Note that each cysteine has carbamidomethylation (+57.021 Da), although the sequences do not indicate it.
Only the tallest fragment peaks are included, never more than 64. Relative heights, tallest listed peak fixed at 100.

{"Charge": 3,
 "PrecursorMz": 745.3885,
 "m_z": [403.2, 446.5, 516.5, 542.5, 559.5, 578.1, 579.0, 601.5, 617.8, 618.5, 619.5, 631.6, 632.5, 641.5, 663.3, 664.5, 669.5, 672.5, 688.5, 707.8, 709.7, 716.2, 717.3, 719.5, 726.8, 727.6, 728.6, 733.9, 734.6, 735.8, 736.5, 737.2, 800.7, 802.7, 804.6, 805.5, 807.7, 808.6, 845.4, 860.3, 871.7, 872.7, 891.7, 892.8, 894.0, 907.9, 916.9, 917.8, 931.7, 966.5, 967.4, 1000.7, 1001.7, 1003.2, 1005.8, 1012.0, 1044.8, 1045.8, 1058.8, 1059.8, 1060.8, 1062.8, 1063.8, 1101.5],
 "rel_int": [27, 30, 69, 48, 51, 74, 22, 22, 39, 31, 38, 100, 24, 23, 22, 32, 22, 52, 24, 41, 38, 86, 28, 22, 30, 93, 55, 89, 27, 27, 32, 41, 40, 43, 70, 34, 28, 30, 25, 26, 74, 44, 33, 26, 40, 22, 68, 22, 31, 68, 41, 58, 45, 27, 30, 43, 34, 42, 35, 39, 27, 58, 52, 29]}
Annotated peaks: {"y_3": 403.2, "y_4": 516.5, "y_5": 631.6, "y_7": 891.7, "y_7++": 446.5, "y_8": 1005.8, "y_9": 1062.8, "y_11++": 617.8, "y_13++": 716.2, "y_15++": 808.6, "y_19++": 1012.0, "b_6": 619.5, "b_8": 804.6, "b_10": 1000.7, "b_14++": 672.5, "b_16++": 802.7, "b_17++": 860.3, "b_18++": 916.9, "b_19++": 966.5, "b_6-H2O": 601.5, "y_5 isotope": 632.5, "b_8 isotope": 805.5, "b_10 isotope": 1001.7}
Sequence: IVADGYNAPVTAGNFLDLVER - very strong, 99%
PTMs: none | Calculated mass: 2233.1379 Da | Mass error: +2.6 ppm | Cleavages seen: 11 of 20 | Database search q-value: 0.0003 | Precursor neutral mass: 2233.144 Da | Order not fixed by the main ion series: I1-V2, A3-Y6, N7-A8, P9-V10, T11-A12, F15-L16, E20-R21

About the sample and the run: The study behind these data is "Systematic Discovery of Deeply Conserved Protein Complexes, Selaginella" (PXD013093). The sample analysed here came from Selaginella moellendorffii. Sample conditions: run type: fraction series; material: green tissue; extract: native protein extract, size exclusion chromatography; fraction: SEC fraction 30. Digestion was done with trypsin. The mass spectrometer was Orbitrap Fusion Lumos. Low-resolution MS/MS; allow 0.5 m/z on fragment masses.